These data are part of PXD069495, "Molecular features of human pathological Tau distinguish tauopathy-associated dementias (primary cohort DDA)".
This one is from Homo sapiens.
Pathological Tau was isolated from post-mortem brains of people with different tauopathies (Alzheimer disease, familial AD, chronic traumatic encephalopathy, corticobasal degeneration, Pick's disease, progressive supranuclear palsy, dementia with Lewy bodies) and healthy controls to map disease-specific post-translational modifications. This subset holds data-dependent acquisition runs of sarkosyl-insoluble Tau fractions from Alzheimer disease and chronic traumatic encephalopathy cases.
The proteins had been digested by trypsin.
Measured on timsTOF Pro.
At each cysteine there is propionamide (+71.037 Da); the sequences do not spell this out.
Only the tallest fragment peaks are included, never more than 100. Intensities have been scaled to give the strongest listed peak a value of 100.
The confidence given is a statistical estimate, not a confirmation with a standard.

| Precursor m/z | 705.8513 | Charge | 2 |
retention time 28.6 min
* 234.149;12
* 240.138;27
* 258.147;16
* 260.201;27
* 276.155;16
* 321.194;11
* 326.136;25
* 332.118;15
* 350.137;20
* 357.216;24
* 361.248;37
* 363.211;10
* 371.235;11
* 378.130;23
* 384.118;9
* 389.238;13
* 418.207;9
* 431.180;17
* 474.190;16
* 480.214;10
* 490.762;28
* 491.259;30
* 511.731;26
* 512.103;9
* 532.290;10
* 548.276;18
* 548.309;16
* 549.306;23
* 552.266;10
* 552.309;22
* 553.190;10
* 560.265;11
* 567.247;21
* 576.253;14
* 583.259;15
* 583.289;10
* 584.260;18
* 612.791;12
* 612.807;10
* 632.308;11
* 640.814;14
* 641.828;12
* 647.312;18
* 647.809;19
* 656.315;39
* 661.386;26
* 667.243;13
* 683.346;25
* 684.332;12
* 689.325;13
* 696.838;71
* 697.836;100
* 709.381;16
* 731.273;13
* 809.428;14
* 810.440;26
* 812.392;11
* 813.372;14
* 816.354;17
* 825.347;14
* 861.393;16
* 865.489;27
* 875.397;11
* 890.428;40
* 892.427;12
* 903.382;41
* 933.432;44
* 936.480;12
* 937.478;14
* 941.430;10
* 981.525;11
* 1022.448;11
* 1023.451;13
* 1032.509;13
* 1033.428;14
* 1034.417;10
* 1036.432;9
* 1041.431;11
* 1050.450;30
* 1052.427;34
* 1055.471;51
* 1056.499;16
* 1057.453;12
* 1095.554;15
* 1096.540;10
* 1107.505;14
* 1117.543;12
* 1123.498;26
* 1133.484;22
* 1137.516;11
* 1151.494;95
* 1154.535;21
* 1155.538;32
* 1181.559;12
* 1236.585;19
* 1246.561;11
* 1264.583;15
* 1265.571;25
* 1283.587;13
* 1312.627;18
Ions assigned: y2+ (260.201); y3+ (361.248); y6+ (709.381); y7+ (865.489); y8++ (490.762); y9+ (1095.554); y9++ (548.276); y10++ (612.791); y11++ (656.315); b4+ (431.180); b7+ (816.354); b8+ (903.382); b9+ (1050.450); b10+ (1151.494); b10++ (576.253); b11+ (1264.583); y11-H2O++ (647.312); y11-NH3++ (647.809); b9-NH3+ (1033.428); b10-H2O+ (1133.484); b10-H2O++ (567.247); b11-H2O+ (1246.561); a10+ (1123.498); a11+ (1236.585); p-H2O++ (696.838)
Ranked matches:
1. VSEDDRNSFTLK (prob. 0.99)
Elemental formula: C59H95N17O23
Theoretical neutral mass: 1409.6787 Da
Error: +6.6 ppm
Cleavages seen: 11 of 11
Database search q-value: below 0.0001
Species: Homo sapiens
Neutral mass: 1409.688 Da
Specificity: one end was not made by the enzyme
Order not fixed by the main ion series: none